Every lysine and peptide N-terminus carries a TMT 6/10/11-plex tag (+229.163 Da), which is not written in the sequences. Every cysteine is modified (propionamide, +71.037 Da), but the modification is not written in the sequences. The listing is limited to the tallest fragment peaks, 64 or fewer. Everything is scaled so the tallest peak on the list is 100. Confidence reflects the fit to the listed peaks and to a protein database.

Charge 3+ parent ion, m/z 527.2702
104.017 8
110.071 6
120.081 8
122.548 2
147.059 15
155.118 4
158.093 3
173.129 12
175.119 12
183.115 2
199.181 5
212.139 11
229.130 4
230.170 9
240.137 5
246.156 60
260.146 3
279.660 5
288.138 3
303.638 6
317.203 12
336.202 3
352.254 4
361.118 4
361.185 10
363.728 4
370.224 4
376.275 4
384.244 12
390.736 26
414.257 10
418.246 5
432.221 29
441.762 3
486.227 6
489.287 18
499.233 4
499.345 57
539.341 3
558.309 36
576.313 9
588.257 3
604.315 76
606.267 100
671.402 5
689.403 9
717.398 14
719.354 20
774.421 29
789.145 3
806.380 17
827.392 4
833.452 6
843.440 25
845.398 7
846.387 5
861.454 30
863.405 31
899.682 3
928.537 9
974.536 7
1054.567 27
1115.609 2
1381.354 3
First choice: TSAS(fo)IGSLCADAR - very likely
Precursor error: +0.8 ppm
Bond coverage: 11 of 12
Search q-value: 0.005
Source protein: Myelin proteolipid protein (Plp1, P60202)
Protein positions: 193-205
Taxon: Mus musculus
Neutral mass: 1578.789 Da
Order taken from the database: T1-S2
Annotation: y1 (175.119), y2 (246.156), y3 (361.185), y4 (432.221), y5 (606.267), y5^2 (303.638), y6 (719.354), y7 (806.380), y8 (863.405), b2 (418.246), b3 (489.287), b4 (604.315), b5 (717.398), b6 (774.421), b7 (861.454), b8 (974.536), y1-NH3 (158.093), y2-NH3 (229.130), y5-H2O (588.257), y8-H2O (845.398), y8-NH3 (846.387), b7-H2O (843.440), a5 (689.403), a7 (833.452), internal LC (288.138), internal CAD (361.118), tag ion (230.170)

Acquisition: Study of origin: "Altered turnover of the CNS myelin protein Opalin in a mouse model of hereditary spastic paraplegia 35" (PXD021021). Origin (species): Mus musculus. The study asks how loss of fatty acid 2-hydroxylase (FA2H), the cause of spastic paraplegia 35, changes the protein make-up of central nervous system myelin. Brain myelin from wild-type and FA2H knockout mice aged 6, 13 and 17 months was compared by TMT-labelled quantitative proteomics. Recorded for this sample: material: brain myelin; mixed conditions: wild type and FA2H knockout at 6, 13 and 17 months. Peptides were generated by digestion with trypsin. Mass spectrometer: LTQ Orbitrap Velos. The peak lists were processed by MaxQuant, which moves fragments of known charge to their 1+ m/z.